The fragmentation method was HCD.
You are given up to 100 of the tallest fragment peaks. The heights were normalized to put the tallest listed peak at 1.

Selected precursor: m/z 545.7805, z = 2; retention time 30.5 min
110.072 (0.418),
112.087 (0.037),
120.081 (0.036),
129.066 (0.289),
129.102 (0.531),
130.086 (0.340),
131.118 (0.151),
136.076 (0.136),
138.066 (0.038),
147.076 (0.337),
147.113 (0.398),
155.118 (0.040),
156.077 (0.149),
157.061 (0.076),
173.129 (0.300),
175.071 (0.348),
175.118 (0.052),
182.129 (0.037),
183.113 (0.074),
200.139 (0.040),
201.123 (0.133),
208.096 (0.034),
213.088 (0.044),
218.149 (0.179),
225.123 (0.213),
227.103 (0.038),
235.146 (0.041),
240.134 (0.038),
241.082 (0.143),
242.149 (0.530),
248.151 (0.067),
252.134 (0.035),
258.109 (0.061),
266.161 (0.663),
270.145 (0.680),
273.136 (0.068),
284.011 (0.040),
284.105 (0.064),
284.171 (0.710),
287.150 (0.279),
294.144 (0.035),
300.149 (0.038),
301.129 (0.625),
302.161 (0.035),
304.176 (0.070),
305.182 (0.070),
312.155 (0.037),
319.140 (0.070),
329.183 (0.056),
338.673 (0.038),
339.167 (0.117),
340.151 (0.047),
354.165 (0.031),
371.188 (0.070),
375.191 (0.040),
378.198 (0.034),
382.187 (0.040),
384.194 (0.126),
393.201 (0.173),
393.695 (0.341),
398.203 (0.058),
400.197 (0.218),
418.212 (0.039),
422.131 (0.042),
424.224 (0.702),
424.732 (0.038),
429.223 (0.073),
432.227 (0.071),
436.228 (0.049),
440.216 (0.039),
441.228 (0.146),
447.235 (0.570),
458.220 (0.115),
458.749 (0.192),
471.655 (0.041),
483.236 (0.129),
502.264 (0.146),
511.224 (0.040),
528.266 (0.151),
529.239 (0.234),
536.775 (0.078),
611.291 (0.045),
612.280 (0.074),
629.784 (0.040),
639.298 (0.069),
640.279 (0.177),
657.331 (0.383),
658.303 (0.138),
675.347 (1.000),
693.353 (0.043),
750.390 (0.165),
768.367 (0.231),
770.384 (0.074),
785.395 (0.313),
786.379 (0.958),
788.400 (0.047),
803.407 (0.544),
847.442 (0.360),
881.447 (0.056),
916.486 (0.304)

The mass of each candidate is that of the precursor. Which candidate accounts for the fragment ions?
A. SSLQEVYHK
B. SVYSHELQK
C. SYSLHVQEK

A, SSLQEVYHK. b and y ions matched in the spectrum: 9 for A, 2 for B and 2 for C.

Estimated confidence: almost certain
Fragment ions:
* 675.347 = y5
* 786.379 = y6-NH3
* 284.171 = y2
* 270.145 = b3-H2O
* 266.161 = y2-H2O
* 301.129 = internal YH
* 447.235 = y3
* 803.407 = y6
* 129.102 = y1-H2O
* 242.149 = internal LQ
* 110.072 = Imm-H
* 147.113 = y1
* 657.331 = y5-H2O
* 175.071 = b2
* 393.695 = y6-NH3++
* 130.086 = y1-NH3
* 147.076 = a2
* 785.395 = y6-H2O
* 916.486 = y7
* 173.129 = internal SL-CO
* 529.239 = internal EVYH
* 400.197 = internal VYH
* 458.749 = y7++
* 393.201 = y6-H2O++
* 502.264 = y8++
* 136.076 = Imm-Y
* 201.123 = internal SL
* 536.775 = p-H2O++
* 157.061 = b2-H2O
* 183.113 = internal SL-H2O
* 429.223 = y3-H2O
* 273.136 = internal YH-CO
* 258.109 = internal QE
* 398.203 = b4-H2O
* 329.183 = internal SLQ